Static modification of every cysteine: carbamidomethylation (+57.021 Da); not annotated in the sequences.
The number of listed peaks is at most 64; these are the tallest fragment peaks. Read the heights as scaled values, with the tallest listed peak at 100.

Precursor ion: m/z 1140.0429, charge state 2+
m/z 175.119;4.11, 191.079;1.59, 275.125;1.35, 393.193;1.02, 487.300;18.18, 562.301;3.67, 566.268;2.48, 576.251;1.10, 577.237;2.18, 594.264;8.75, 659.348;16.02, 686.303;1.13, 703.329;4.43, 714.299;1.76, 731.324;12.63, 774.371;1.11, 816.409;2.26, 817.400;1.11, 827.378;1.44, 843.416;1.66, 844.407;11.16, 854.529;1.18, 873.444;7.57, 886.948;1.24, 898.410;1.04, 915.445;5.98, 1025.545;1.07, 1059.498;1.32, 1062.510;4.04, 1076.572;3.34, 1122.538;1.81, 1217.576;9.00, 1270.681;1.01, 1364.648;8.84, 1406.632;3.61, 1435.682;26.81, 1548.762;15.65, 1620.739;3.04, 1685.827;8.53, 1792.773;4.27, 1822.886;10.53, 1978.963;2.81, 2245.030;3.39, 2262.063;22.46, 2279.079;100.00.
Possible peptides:
- NGEGVHHIAFGTADVDGDAGAIR [99%]
PTMs: none
Molecular formula: C96H147N31O34
Theoretical neutral mass: 2278.0727 Da
Precursor mass error: -0.6 ppm
Explained intensity: 87%
Bonds covered: 13 of 22
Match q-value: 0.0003
Species: Streptomyces rimosus
Measured neutral mass: 2278.071 Da
Residues whose order the peaks leave open: N1-E3, G4-V5, G11-T12, A13-D14, G17-D18, A19-I22
Identified fragments:
- 175.12: y1
- 275.13: HH internal
- 487.30: y5
- 566.27: a6
- 576.25: b6-H2O
- 577.24: b6-NH3
- 594.26: b6
- 659.35: y7
- 703.33: a7
- 714.30: b7-NH3
- 731.32: b7
- 774.37: y8
- 816.41: a8
- 827.38: b8-NH3
- 843.42: y17²⁺
- 844.41: b8
- 873.44: y9
- 898.41: b9-NH3
- 915.45: b9
- 1059.50: y11
- 1062.51: b10
- 1217.58: y13
- 1364.65: y14
- 1406.63: b14
- 1435.68: y15
- 1548.76: y16
- 1620.74: b16
- 1685.83: y17
- 1792.77: b18
- 1822.89: y18
- 1978.96: y20
- 2279.08: precursor

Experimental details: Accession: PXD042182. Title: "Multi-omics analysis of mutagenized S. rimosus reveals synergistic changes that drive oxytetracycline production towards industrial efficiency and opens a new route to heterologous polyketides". The sample was prepared from Streptomyces rimosus subsp. rimosus. Conditions of this sample: material: cells. Protease used: trypsin. Mass spectrometer used: Q Exactive HF. Fragment peaks have been charge-reduced to 1+ wherever their charge could be determined.